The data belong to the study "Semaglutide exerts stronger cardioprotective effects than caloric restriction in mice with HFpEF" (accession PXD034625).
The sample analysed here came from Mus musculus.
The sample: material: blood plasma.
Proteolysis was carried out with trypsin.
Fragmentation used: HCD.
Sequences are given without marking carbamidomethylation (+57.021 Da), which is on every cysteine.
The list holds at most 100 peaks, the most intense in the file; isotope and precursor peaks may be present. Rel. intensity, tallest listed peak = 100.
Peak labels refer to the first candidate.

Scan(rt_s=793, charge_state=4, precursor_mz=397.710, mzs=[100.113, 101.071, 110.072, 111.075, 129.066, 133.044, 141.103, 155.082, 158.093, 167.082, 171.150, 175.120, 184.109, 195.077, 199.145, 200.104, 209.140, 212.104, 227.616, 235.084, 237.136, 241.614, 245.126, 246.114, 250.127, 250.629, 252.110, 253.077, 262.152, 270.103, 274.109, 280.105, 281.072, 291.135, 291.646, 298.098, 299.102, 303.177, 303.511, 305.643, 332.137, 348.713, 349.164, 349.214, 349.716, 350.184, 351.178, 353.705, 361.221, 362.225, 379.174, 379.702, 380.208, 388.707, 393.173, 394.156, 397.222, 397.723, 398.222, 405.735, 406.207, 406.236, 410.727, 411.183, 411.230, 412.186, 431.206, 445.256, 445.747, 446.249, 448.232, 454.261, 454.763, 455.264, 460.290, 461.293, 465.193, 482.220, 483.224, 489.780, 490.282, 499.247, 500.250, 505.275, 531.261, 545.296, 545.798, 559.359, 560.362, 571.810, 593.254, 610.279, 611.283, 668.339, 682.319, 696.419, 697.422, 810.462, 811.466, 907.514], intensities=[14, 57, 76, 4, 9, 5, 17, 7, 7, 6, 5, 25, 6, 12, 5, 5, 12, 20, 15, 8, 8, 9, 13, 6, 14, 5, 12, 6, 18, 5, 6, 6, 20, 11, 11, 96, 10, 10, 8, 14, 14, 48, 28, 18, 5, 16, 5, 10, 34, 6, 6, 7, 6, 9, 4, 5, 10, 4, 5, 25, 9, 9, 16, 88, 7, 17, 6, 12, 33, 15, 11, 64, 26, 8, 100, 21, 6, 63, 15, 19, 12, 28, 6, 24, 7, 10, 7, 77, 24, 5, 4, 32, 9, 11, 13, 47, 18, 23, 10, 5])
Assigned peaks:
ion	m/z
y4	460.29
b2	298.10
b3	411.18
y5	559.36
H immonium	110.07
y8^2	454.26
b4	482.22
Q immonium	101.07
y6^2	348.71
y6	696.42
y3	361.22
y8-17^2	445.75
b5	610.28
PNH internal	349.16
y8^2 isotope	454.76
y1	175.12
y7^2	405.74
y5 isotope	560.36
y7	810.46
y4 isotope	461.29
PN internal	212.10
y9^2	489.78
y6 isotope	697.42
y6^2 isotope	349.21
y2	262.15
b3 isotope	412.19
b4 isotope	483.22
y8-17^2 isotope	446.25
b5^2	305.64
y2-17	245.13
y9^2 isotope	490.28
NH internal	252.11
y8-18^2	445.26
HV-28 internal	209.14
PNHV internal	448.23
y10-17^2	545.30
y8^3	303.18
y7 isotope	811.47
b2 isotope	299.10
b5 isotope	611.28
b4^2	241.61
y7^2 isotope	406.24
HV internal	237.14
y8^3 isotope	303.51
y8^2 2nd isotope	455.26
y1-17	158.09
y10-17^2 isotope	545.80
PN-28 internal	184.11
y3 isotope	362.23
y6^2 2nd isotope	349.72
y8	907.51
a2	270.10
a1	133.04
NHV internal	351.18
VV internal	199.15
VV-28 internal	171.15
AQ internal	200.10
b3-18	393.17
H immonium isotope	111.08
b5-17	593.25
Putative peptide: CHLAQAPNHVVVSR 99%
Chemical formula: C67H110N24O19S | Calculated mass: 1586.8100 Da | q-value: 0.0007 | Observed mass: 1586.811 Da | Specificity: one end was not made by the enzyme | Stretches of unproven order: C1-H2